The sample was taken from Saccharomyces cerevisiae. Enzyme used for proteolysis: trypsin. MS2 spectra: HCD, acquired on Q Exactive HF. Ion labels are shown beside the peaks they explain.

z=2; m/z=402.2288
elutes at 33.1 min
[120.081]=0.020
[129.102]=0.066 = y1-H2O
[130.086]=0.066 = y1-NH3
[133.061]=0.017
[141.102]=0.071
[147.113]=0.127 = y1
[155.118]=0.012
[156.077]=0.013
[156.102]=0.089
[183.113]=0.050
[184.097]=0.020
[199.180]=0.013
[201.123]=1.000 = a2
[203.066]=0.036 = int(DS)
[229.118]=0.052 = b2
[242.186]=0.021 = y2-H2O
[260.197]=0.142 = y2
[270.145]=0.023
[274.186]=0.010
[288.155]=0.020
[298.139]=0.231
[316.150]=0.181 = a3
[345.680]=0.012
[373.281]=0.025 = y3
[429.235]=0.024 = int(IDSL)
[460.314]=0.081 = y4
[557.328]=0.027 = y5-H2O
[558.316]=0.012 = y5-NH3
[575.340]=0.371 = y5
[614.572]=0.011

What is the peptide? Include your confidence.
DIDSLIK [confident, 99%]

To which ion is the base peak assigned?
The signal at m/z 201.123 is annotated a2: the first 2 residues (DI), charge 1+, minus CO.